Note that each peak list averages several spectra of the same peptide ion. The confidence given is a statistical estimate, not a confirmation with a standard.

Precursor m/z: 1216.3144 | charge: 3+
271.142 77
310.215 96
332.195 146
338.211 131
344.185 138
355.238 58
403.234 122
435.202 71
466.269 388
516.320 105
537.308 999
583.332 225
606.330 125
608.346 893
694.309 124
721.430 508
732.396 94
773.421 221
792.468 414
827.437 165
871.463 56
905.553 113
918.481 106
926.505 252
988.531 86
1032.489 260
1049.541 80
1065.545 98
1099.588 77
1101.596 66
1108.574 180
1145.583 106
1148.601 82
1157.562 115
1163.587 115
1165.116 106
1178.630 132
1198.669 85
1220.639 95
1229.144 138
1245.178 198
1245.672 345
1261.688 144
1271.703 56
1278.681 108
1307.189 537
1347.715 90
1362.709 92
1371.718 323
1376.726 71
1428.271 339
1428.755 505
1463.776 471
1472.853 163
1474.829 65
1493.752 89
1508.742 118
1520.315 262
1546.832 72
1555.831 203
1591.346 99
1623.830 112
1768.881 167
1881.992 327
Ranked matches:
- Q(-17.03)LIQAALALEGVQLGAALEREGSSLLGSDAGELAGAGK | 90%
Monoisotopic mass: 3645.9214 Da
Organism: Escherichia coli
Order not shown by the fragments: Q1-I3, G15-L25, L26-D29, A30-E32, G35-K38
What each peak is: 271.142 internal-QAA, 310.215 a3, 332.195 y4, 338.211 b3, 355.238 internal-LIQ, 403.234 y5, 466.269 b4, 516.320 y6, 537.308 b5, 608.346 b6, 721.430 b7, 773.421 y9, 792.468 b8, 905.553 b9, 1108.574 y24(2+), 1145.583 y13, 1165.116 y25(2+), 1220.639 y26-NH3(2+), 1229.144 y26(2+), 1278.681 y27(2+), 1307.189 y28(2+), 1362.709 y29-H2O(2+), 1371.718 y29(2+), 1428.755 b29-H2O(2+), 1463.776 y31(2+), 1520.315 y32(2+), 1546.832 y33-H2O(2+), 1555.831 y33(2+), 1591.346 y34(2+)

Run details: Sample origin: Escherichia coli. Peptides were fragmented with HCD.